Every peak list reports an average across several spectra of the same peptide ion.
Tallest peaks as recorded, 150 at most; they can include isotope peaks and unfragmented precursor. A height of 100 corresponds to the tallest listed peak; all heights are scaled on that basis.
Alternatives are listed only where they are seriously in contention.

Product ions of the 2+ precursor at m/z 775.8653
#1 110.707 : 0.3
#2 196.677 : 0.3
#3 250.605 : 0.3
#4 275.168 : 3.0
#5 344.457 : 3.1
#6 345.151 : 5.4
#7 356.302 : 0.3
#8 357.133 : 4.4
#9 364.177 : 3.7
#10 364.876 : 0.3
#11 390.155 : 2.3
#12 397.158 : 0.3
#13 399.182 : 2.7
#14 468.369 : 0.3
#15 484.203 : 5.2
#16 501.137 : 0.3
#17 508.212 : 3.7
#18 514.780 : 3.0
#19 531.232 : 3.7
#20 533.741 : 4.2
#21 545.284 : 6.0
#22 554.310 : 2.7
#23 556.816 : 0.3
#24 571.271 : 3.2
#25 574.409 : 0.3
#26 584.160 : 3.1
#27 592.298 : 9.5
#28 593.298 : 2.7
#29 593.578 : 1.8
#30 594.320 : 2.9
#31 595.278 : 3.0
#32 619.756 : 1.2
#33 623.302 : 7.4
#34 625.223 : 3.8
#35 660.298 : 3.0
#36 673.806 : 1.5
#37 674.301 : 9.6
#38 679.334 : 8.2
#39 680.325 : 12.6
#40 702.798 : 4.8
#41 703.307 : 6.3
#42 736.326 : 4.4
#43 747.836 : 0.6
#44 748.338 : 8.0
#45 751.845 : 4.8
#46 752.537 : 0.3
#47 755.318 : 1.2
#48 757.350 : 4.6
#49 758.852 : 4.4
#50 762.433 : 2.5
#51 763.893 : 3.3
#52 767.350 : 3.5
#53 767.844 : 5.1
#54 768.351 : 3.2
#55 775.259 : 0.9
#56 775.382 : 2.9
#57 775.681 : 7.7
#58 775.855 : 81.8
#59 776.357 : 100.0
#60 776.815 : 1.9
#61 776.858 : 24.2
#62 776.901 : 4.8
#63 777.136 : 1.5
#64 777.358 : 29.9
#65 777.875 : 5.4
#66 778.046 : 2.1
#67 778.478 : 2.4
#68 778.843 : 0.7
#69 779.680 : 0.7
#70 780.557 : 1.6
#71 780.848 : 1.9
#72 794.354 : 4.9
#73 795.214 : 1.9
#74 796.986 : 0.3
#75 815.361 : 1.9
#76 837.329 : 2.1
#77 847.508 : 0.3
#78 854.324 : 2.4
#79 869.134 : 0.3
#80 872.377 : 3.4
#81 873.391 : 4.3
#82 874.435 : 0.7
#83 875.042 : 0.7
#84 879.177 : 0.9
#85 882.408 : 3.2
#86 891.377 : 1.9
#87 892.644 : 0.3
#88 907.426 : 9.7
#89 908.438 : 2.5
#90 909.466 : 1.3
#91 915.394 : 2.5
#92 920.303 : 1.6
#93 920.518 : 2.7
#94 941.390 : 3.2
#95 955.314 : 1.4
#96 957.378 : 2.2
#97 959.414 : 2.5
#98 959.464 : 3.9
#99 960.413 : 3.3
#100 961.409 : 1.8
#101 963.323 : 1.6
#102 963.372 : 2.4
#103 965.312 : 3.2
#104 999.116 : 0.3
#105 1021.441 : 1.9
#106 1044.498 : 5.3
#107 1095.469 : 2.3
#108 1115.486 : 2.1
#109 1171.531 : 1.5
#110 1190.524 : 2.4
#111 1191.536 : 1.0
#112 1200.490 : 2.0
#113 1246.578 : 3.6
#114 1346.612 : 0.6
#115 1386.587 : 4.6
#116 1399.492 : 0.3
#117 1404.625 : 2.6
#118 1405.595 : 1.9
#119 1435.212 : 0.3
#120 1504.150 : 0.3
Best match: GFTGSGHLDSPGYQK (99%)
Modifications: none | Formula: C68H99N19O23 | Explained intensity: 62% | Bonds covered: 9 of 14 | Order not fixed by the main ion series: G1-F2, G4-G6, P11-Y13
Labelled peaks:
  275.168 y2
  345.151 b4-H2O
  357.133 DSPG internal
  592.298 y5
  593.298 y5 13C
  623.302 y12²⁺
  673.806 y13²⁺
  679.334 y6
  702.798 b14²⁺
  703.307 b14²⁺ 13C
  757.350 b8
  767.350 prec-NH3²⁺
  767.844 prec-NH3²⁺ 13C
  768.351 prec-NH3²⁺ 13C2
  775.855 prec²⁺
  776.357 prec²⁺ 13C
  776.858 prec²⁺ 13C2
  777.358 prec²⁺ 13C3
  794.354 y7
  872.377 b9
  907.426 y8
  908.438 y8 13C
  941.390 b10-H2O
  959.414 b10
  1044.498 y9
  1095.469 b12-H2O
  1171.531 y11-NH3
  1346.612 y13
  1386.587 b14-H2O
  1404.625 b14

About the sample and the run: The sample derives from Zea mays. Fragmentation used: CID.